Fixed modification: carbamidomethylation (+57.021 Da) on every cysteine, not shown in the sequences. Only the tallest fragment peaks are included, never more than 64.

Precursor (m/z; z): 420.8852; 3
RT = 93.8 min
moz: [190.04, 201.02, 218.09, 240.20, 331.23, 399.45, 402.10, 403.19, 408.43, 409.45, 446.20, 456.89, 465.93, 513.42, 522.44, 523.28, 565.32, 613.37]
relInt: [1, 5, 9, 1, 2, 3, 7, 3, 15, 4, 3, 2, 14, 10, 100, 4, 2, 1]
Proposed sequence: GCLDLHTFIGK, almost certain, 99%
Chemical formula: C56H89N15O16S | Calculated mass: 1259.6332 Da | Precursor mass error: +0.4 ppm | Bond coverage: 5 of 10 | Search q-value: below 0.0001
Identified fragments: [(522.44, "y9²⁺"), (408.43, "y7²⁺"), (465.93, "y8²⁺"), (513.42, "y9-H2O²⁺"), (218.09, "b2"), (402.10, "y10³⁺"), (446.20, "b4"), (456.89, "y8-H2O²⁺"), (331.23, "b3"), (565.32, "y5")]

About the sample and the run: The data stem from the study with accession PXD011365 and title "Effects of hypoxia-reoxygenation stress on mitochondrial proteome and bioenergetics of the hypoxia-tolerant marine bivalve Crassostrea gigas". Species sampled: Magallana gigas. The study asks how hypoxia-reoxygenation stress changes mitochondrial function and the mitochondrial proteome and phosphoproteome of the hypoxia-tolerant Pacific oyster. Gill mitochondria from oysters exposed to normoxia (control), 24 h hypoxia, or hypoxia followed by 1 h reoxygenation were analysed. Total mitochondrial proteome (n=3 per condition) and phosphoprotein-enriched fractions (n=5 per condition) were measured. Sample details: material: gill mitochondria; extract: phosphoprotein-enriched mitochondrial proteins. Cleavage enzyme: trypsin. MS/MS fragmentation: CID. Expect fragment mass errors of up to 0.5 m/z.